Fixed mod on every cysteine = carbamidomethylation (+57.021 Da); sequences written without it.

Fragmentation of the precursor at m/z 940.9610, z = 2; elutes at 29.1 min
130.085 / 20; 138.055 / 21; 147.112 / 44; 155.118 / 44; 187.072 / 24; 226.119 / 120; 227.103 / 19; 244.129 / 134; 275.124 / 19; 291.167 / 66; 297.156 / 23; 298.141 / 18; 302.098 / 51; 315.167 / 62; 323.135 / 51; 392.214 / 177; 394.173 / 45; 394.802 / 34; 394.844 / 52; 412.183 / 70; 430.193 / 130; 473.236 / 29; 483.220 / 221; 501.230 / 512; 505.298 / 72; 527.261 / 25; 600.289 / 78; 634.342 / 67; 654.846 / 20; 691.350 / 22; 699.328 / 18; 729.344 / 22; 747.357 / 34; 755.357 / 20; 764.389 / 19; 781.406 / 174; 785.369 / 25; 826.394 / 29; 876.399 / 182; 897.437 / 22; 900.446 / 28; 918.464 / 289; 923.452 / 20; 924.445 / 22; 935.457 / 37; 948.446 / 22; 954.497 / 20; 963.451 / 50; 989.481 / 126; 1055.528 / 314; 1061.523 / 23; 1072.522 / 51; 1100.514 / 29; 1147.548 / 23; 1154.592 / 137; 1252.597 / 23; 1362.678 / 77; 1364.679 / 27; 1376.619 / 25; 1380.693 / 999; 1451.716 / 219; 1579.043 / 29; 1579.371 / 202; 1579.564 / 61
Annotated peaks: 147.112: y1+, 291.167: y3+, 392.214: y4+, 505.298: y5+, 634.342: y6+, 781.406: y7+, 918.464: y8+, 1055.528: y9+, 1154.592: y10+, 1380.693: y12+, 1451.716: y13+, 187.072: b2+, 302.098: b3+, 430.193: b4+, 501.230: b5+, 826.394: b8+, 963.451: b9+, 1100.514: b10+, 1376.619: b12+, 130.085: y1-NH3+, 764.389: y7-NH3+, 900.446: y8-H2O+, 1362.678: y12-H2O+, 412.183: b4-H2O+, 483.220: b5-H2O+, 473.236: a5+, 935.457: a9+, 1072.522: a10+, 227.103: int PE, 244.129: int DK, 275.124: int HH, 298.141: int APE, 315.167: int DKA, 527.261: int HFEI, 600.289: int PEVHH, 747.357: int PEVHHF
Best candidate: ADDKAPEVHHFEITGSK
Confidence in the match: very high, 99%
Molecular formula: C82H125N23O28; Precursor mass error: +0.5 ppm; Measured neutral mass: 1879.907 Da; Order not fixed by the main ion series: A1-D2, P6-E7, G15-S16

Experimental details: Sample organism: Schistosoma mansoni. The sample: material: esophageal fragment; time: adult, 45 days after mouse infection. The protease used was trypsin.